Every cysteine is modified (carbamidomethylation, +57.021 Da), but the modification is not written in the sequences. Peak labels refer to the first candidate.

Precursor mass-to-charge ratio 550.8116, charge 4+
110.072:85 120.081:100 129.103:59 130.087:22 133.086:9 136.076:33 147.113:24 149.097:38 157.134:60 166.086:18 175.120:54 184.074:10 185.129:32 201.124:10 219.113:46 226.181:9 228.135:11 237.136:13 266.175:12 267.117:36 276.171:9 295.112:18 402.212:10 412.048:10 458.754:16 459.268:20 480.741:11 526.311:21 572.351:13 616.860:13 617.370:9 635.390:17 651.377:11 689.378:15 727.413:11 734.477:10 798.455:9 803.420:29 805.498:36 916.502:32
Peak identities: y1 = 175.12, y2 = 276.17, y4 = 526.31, y5 = 689.38, y6 = 803.42, y6 2+ = 402.21, y7 = 916.50, y7 2+ = 458.75, y13-H2O 2+ = 727.41, imm(H) = 110.07, imm(Y) = 136.08
Possible peptides: {"SAKSILEADGKAILNYHLTR": "90%"}
Modified residues: none | Formula: C97H162N28O30 | Intensity explained: 31% | Bonds covered: 6 of 19 | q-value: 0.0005 | Source protein: ATP citrate synthase (NCU06783, V5IN52) | Neutral mass: 2199.217 Da | Residues whose order the peaks leave open: S1-I13, H17-L18

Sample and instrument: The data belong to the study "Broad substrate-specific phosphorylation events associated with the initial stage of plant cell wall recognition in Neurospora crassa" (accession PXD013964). organism=Neurospora crassa. Sample details: strain: FGSC 2489; genotype: wild type; medium: Vogel's salts, pre-grown on 2% sucrose; treatment: cellobiose; dose: 0.5%; time: 2 minute; extract: IMAC phosphopeptide enrichment. The sample was digested using trypsin. These spectra were measured on Q Exactive.